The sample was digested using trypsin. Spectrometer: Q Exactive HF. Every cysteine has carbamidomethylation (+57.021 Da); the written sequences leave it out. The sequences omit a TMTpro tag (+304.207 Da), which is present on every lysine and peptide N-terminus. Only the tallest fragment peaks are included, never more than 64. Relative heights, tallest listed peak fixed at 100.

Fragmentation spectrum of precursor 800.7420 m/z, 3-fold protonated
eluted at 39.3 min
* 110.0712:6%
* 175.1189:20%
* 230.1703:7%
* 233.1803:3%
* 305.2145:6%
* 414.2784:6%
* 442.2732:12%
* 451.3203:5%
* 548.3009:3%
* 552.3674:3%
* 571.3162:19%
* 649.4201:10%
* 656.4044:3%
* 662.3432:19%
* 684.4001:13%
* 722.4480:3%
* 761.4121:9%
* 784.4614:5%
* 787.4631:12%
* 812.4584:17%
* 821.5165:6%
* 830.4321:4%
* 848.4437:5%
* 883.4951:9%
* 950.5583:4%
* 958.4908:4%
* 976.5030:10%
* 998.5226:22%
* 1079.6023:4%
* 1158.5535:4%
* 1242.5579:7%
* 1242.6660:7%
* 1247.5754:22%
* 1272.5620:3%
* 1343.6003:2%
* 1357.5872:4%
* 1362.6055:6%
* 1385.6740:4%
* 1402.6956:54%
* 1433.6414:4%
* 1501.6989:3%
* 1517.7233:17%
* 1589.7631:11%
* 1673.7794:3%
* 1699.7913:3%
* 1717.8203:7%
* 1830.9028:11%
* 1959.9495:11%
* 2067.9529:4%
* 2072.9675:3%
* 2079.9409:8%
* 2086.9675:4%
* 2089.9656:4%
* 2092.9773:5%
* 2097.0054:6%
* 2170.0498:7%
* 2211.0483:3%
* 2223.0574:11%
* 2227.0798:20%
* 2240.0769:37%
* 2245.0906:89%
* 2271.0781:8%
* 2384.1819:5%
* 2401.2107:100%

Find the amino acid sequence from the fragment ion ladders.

With m/z 800.7420 and charge 3+, the precursor has a neutral mass of 2399.204 Da.

y ions in order from the C-terminus, measured from water plus a proton (19.018):
y1 175.1189: +156.1011 = R
y3 722.4480: +547.3291 = perhaps D + K(+304.21) (order unknown)
y4 821.5165: +99.0685 = V
y5 950.5583: +129.0418 = E
y6 1079.6023: +129.0440 = E
y7 1242.6660: +163.0637 = Y
y8 1402.6956: +160.0296 = C(+57.02)
y9 1517.7233: +115.0277 = a mass that would fit D
Beyond the last y ion, up to the whole peptide (MH+): 882.49 = an unresolved gap

b ladder (N-terminus first), start = proton (1.007):
b1 442.2732: +441.2659 = H with the terminal +304.21
b2 571.3162: +129.0430 = E
b3 684.4001: +113.0839 = L/I
b4 812.4584: +128.0583 = Q
b5 883.4951: +71.0367 = A
b6 998.5226: +115.0275 = a mass that would fit D
b7 1158.5535: +160.0309 = C(+57.02)

Combined: HELQA{115.0275}CYEEV{547.3291}R. These steps give only the mass of each gap. I and L are not distinguished.

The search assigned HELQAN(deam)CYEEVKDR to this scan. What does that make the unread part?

115.0275 Da is N(deam), whose residues add up to 115.027.
547.3291 Da is K(tmtpro)D, whose residues add up to 547.329.
Its calculated mass is 2399.204 Da, and the precursor gives 2399.204.

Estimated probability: 99%
Interpreted peaks: 1402.70 (y8+), 998.52 (b6+), 175.12 (y1+), 571.32 (b2+), 812.46 (b4+), 1517.72 (y9+), 684.40 (b3+), 442.27 (b1+), 883.50 (b5+), 1242.67 (y7+), 110.07 (immonium H), 414.28 (a1+), 821.52 (y4+), 305.21 (cleaved tag), 784.46 (a4+), 1385.67 (y8-NH3+), 950.56 (y5+), 1079.60 (y6+), 1433.64 (b9-NH3+), 1158.55 (b7+), 656.40 (a3+), 1699.79 (y11-NH3+), 722.45 (y3+)